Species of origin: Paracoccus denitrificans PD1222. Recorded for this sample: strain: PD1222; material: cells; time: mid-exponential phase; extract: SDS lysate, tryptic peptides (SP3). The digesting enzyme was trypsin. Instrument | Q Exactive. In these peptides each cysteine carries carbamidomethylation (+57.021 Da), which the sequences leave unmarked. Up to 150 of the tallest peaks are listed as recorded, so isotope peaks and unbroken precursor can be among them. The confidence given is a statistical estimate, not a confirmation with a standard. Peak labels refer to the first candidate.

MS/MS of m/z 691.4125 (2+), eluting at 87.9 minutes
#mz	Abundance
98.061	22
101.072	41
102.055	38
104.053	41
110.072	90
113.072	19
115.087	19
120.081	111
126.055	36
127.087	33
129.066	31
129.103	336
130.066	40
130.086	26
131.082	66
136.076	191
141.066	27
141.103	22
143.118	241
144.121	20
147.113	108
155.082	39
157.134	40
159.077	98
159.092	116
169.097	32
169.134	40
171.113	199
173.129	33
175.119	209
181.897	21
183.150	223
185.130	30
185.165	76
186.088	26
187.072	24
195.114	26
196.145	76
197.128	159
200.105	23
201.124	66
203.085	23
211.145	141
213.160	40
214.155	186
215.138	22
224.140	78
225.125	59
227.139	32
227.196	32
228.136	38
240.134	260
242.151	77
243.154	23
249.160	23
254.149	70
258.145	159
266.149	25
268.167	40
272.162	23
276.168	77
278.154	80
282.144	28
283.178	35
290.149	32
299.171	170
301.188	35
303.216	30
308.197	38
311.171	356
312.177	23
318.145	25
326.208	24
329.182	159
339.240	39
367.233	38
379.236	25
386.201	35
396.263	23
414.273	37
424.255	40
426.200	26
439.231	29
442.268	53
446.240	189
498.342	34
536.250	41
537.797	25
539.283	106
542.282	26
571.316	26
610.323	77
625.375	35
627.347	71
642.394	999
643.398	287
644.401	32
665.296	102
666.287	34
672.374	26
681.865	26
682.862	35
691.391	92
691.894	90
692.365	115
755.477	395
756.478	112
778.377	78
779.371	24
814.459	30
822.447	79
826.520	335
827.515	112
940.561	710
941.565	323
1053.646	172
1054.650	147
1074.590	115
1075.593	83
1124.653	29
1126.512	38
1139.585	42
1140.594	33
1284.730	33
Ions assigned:
y1 175.119
y2 276.168
y6 642.394
y7 755.477
y8 826.520
y9 940.561
y10 1053.646
b2 171.113
b3 258.145
b4 329.182
b5 442.268
b7 627.347
y6-NH3 625.375
b3-H2O 240.134
b4-H2O 311.171
b5-H2O 424.255
b6-NH3 539.283
b7-NH3 610.323
a2 143.118
a4 301.188
a5 414.273
int(SA-CO) 131.082
int(SA-H2O) 141.066
int(AL-CO) 157.134
int(SA) 159.077
int(PV-CO) 169.134
int(LS-CO) 173.129
int(AL) 185.130
int(NA) 186.088
int(PV) 197.128
int(LS) 201.124
int(LN) 228.136
int(LSA-H2O) 254.149
int(PVA) 268.167
int(LSA) 272.162
int(ALN) 299.171
int(PVAV) 367.233
int(SALN) 386.201
a2 isotope 144.121
b4-H2O isotope 312.177
y6 isotope 643.398
y6 2nd isotope 644.401
y7 isotope 756.478
y9 isotope 941.565
y10 isotope 1054.650
Suggested sequence: GLSALNALPVAVTR
Confidence in the match: secure, 99%
Next best: -
Molecular formula: C61H108N18O18 | Theoretical neutral mass: 1380.8089 Da | Intensity explained: 59% | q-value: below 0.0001 | Protein: Molybdate ABC transporter, ATPase subunit (Pden_2667, A1B5G0) | Protein positions: 287-300 | Stretches of unproven order: G1-L2, P9-V12
Probable co-eluting peptide: LPPLKPADIGGAYIEETMR (3+, m/z 691.03): b2 211.145, b3 308.197, y4 536.250, y5 665.296, y6 778.377